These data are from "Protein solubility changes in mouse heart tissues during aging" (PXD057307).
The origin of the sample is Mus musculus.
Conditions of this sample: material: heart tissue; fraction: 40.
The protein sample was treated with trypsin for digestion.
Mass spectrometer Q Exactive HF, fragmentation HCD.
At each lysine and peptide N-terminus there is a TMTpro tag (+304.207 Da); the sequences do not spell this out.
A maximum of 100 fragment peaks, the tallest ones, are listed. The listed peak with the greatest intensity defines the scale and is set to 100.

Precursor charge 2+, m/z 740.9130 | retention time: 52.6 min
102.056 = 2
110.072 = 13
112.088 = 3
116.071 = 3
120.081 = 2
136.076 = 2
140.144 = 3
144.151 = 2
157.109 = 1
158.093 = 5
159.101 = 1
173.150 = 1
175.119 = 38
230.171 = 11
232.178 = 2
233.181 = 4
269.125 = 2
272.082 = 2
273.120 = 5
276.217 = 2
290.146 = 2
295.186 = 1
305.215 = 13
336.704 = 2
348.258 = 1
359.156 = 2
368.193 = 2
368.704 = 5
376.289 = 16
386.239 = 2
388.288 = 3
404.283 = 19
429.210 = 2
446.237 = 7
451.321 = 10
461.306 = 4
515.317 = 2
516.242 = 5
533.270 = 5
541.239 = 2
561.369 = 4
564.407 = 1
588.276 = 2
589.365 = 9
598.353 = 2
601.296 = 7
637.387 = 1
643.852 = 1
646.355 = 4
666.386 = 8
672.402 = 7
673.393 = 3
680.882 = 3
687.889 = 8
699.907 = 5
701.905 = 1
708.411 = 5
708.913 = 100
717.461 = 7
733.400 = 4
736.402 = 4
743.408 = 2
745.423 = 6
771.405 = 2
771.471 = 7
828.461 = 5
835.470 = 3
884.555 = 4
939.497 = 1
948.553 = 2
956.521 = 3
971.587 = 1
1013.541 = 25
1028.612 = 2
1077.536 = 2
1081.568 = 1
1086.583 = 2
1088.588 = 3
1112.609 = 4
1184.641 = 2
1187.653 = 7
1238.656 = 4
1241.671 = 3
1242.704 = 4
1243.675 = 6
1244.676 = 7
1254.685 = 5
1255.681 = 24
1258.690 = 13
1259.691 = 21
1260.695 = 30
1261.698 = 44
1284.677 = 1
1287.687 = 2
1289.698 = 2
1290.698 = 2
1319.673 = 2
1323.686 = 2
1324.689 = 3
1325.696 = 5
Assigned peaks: y1 175.12, y2 290.15, y4 446.24, y5 533.27, y6 646.36, y7 745.42, y10 1077.54, b1 404.28, b2 461.31, b3 589.37, b4 736.40, b5 835.47, b6 948.55, y1-H2O 157.11, y1-NH3 158.09, y2-NH3 273.12, y4-NH3 429.21, y5-NH3 516.24, y8-CH4SO 828.46, y9-CH4SO 956.52, y10-CH4SO 1013.54, b4-CH4SO 672.40, b5-CH4SO 771.47, b6-CH4SO 884.56, b7-CH4SO 971.59, b8-CH4SO 1028.61, b10-CH4SO 1242.70, a1 376.29, a3 561.37, precursor-CH4SO²⁺ 708.91, int. SGVD 359.16, imm(R-NH3) 112.09, tag ion 305.22
Top candidate: VGQM(+15.99)VISGVDR
Probability correct: 99%
Modifications: oxidation on M4 | Chemical formula: C56[13C]7H110N16[15N]2O20S | Theoretical neutral mass: 1479.8040 Da | Error: +5.0 ppm | Matched intensity: 48% | From protein: Perilipin-3 (Plin3, Q9DBG5) | Organism: Mus musculus | Measured neutral mass: 1479.811 Da | Order not shown by the fragments: G8-V9